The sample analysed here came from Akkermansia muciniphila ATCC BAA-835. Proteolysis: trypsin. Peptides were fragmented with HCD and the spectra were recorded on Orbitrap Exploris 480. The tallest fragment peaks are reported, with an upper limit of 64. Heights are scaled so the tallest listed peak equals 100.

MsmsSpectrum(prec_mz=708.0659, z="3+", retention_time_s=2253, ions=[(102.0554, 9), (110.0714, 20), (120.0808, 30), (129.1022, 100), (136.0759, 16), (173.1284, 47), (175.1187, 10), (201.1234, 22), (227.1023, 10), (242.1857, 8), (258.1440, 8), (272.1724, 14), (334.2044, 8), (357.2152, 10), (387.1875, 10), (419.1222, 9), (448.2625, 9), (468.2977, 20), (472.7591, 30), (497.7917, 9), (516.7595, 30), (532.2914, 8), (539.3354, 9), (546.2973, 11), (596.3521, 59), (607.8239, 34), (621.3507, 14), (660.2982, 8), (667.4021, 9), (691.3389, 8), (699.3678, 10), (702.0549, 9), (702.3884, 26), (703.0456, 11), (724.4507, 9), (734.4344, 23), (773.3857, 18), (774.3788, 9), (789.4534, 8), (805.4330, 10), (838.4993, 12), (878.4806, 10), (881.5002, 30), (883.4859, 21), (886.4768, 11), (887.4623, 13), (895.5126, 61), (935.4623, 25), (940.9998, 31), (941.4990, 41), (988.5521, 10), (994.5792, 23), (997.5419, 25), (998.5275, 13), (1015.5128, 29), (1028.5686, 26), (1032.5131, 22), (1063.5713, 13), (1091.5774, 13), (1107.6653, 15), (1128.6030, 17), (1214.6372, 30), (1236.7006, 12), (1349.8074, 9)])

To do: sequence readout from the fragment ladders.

A neutral mass of 2121.176 Da follows from the precursor at m/z 708.0659 with charge 3+.

y series (read from the C-terminus; start 19.018, water plus a proton):
y1 175.1187: +156.1009 = R
y2 272.1724: +97.0537 = P
y4 468.2977: +196.1253 = a gap that could be P + V
y5 539.3354: +71.0377 = A
y6 596.3521: +57.0167 = G
y7 724.4507: +128.0986 = K
y8 838.4993: +114.0486 = N
y9 895.5126: +57.0133 = G
y10 994.5792: +99.0666 = V
y11 1107.6653: +113.0861 = L/I
y12 1236.7006: +129.0353 = E
Taking the last y ion from MH+ leaves 885.48 = residues not identified by this step

Take a proton (1.007) as the start and read the b series from the N-terminus:
b2 242.1857: +241.1784 = a gap that could be K + L/I
b3 357.2152: +115.0295 = D
b 660.2982: +303.0830 = residues not identified by this step
b 773.3857: +113.0875 = L/I
b 886.4768: +113.0911 = L/I
b 1015.5128: +129.0360 = E
b 1128.6030: +113.0902 = L/I

What the steps support is {241.1784}D{303.0830}LLELVGNKGA{196.1253}PR; they leave the rest open. Mass does not tell L from I, so L stands for either.

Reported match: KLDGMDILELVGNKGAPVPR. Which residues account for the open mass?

KL accounts for the 241.1784 gap (calc. 241.179).
GMD accounts for the 303.0830 gap (calc. 303.089).
PV accounts for the 196.1253 gap (calc. 196.121).
The peptide's calculated mass is 2121.162 Da.

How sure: 0.99
Explained peaks: 102.0554 = imm(E), 175.1187 = y1, 242.1857 = b2, 272.1724 = y2, 357.2152 = b3, 419.1222 = DGMD internal, 448.2625 = y9^2, 468.2977 = y4, 497.7917 = y10^2, 539.3354 = y5, 596.3521 = y6, 660.2982 = b6, 702.0549 = prec-H2O^3, 702.3884 = prec-NH3^3, 724.4507 = y7, 773.3857 = b7, 789.4534 = y15^2, 838.4993 = y8, 878.4806 = y9-NH3, 883.4859 = y17^2, 886.4768 = b8, 895.5126 = y9, 940.9998 = y18^2, 941.4990 = y18^2 iso1, 988.5521 = y19-H2O^2, 994.5792 = y10, 997.5419 = y19^2, 1015.5128 = b9, 1107.6653 = y11, 1128.6030 = b10, 1236.7006 = y12, 1349.8074 = y13
Probably co-isolated: SLGEFFLNRFGK [z=2] - 201.1234 = b2, 258.1440 = b3, 387.1875 = b4, 621.3507 = y5, 734.4344 = y6, 881.5002 = y7, 1028.5686 = y8, 1214.6372 = y10